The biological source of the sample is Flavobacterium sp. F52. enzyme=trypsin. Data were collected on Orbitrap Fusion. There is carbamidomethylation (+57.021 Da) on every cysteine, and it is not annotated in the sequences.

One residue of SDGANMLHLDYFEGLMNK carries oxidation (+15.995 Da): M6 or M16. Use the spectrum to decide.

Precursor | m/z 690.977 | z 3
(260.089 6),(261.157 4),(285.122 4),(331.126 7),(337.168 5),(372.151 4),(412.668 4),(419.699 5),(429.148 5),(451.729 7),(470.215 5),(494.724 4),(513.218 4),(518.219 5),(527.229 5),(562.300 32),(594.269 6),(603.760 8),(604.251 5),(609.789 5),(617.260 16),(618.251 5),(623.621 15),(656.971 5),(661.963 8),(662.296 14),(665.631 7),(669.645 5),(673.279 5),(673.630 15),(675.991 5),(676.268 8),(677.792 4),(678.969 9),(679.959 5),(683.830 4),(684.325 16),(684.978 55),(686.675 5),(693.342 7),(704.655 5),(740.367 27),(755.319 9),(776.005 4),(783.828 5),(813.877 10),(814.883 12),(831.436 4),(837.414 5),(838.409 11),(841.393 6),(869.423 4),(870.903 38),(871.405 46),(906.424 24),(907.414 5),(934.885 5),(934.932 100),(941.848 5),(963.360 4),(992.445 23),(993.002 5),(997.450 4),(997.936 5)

y5 at 562.300, b11^2+ at 617.260 and y12^2+ at 740.367: consistent with M6, not with M16. Site = M6; peptide = SDGANM(ox)LHLDYFEGLMNK.

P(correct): 99%
Identified fragments: 934.932 (y16^2+), 684.978 (precursor-H2O^3+), 871.405 (y14^2+ isotope), 870.903 (y14^2+), 562.300 (y5), 740.367 (y12^2+), 906.424 (y15^2+), 992.445 (y17^2+), 617.260 (b11^2+), 623.621 (y16^3+), 662.296 (y17^3+ isotope), 838.409 (y7), 813.877 (y13^2+), 755.319 (b13^2+), 661.963 (y17^3+), 331.126 (b4), 260.089 (b3), 669.645 (precursor-CH4SO^3+), 337.168 (y6-H2O^2+), 783.828 (b14^2+), 412.668 (b8-H2O^2+), 683.830 (y11^2+), 261.157 (y2)